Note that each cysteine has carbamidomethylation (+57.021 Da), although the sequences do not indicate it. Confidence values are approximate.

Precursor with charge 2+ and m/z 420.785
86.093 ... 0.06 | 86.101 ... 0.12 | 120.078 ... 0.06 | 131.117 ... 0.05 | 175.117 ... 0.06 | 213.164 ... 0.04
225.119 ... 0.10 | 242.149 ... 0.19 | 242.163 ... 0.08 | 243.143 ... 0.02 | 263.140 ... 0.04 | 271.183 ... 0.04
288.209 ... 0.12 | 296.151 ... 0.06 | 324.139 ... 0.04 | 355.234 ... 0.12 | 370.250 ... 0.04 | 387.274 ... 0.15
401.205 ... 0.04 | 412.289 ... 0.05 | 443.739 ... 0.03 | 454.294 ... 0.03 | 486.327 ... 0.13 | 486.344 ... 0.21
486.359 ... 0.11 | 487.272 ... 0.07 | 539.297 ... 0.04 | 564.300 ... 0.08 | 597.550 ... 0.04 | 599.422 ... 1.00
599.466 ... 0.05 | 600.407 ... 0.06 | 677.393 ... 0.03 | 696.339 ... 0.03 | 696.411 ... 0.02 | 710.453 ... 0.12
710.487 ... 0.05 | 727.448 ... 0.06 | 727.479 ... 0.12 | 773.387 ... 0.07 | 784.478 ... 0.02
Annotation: 175.117: y1+ | 288.209: y2+ | 387.274: y3+ | 486.344: y4+ | 599.422: y5+ | 727.479: y6+ | 242.149: b2+ | 355.234: b3+ | 454.294: b4+ | 370.250: y3-NH3+ | 710.453: y6-NH3+ | 225.119: b2-NH3+
Sequence: LQLVVLR (0.99)
PTMs: none; Theoretical neutral mass: 839.5593 Da; Matched intensity: 59%; Backbone bonds with an ion: 6 of 6; Protein: Tight junction protein 2 (TJP2, Q9UDY2); Neutral mass: 839.555 Da; Order not fixed by the main ion series: none

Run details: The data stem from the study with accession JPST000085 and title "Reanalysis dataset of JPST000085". Species of origin: Homo sapiens. Sample conditions: strain: 585A1 induced pluripotent stem cell line; material: cells. Digestion: trypsin. Acquisition instrument: TripleTOF 5600.